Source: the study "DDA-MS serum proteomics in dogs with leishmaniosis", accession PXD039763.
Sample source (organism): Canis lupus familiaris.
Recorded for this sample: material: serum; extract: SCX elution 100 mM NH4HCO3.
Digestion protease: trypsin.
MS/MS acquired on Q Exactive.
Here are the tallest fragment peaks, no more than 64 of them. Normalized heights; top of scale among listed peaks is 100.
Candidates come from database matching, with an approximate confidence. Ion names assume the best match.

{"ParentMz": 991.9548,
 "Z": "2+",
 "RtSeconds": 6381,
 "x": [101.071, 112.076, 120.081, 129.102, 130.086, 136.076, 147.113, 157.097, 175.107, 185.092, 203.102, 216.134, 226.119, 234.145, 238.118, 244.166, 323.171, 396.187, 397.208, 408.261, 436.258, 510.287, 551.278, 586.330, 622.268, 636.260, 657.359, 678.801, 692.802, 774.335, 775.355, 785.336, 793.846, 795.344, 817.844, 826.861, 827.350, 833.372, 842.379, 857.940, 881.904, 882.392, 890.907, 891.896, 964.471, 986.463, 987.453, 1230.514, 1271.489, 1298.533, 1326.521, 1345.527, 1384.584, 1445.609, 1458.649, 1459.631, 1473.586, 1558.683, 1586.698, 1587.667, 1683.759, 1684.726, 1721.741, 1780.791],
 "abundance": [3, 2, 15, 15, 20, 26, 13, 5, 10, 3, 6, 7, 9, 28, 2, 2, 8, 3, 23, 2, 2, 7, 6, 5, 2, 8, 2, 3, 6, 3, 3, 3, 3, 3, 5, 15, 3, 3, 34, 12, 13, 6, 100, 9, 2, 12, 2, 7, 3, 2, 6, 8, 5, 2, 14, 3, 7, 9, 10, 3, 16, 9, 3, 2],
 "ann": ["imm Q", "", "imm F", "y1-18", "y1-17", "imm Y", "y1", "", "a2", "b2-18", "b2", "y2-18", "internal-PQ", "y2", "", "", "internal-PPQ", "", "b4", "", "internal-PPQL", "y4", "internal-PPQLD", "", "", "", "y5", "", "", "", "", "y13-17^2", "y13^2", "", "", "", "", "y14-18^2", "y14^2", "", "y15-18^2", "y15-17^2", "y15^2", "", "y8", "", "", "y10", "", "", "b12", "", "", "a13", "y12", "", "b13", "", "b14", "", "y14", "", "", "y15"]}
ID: TTPPQLDEDGSYFLYSK + a sodium ion in place of a proton (+21.982 Da) (site open)
Chance of being right: 90%
Precursor neutral mass: 1981.895 Da